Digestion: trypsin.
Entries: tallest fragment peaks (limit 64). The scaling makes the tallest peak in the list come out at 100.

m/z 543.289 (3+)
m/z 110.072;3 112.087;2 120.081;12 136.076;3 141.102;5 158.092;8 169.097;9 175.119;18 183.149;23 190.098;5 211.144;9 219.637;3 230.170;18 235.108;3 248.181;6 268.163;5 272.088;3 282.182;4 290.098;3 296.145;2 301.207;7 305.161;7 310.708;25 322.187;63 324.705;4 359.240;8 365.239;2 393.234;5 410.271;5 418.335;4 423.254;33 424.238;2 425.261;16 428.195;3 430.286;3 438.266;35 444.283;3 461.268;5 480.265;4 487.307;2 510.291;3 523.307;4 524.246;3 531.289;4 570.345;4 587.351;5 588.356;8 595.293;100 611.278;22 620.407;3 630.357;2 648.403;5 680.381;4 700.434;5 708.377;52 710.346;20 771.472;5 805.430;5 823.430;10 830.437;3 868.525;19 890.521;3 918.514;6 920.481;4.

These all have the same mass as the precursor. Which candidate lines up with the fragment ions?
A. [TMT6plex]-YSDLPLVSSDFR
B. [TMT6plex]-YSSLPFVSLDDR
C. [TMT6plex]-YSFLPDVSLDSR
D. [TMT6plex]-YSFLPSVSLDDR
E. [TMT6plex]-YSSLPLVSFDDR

A, namely [TMT6plex]-YSDLPLVSSDFR. Ion types: b and y; matched: 13 for A, 5 for B, 3 for C, 3 for D and 6 for E.

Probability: 0.99
Peak assignments: y1 +R (175.119) | y2 +F (322.187) | y4 +SD (524.246) | y5 +S (611.278) | y6 +V (710.346) | y7 +L (823.430) | y8 +P (920.481) | b1 +[TMT6plex]-Y (393.234) | b2 +S (480.265) | b3 +D (595.293) | b4 +L (708.377) | b5 +P (805.430) | b6 +L (918.514) | y1-NH3 (158.092) | y2-NH3 (305.161) | a1 (365.239) | a4 (680.381) | a6 (890.521) | internal LP-CO (183.149) | internal LP (211.144) | internal SSD-H2O (272.088) | internal SSD (290.098) | imm(R-NH3) (112.087) | imm(F) (120.081) | imm(Y) (136.076) | whole tag (230.170)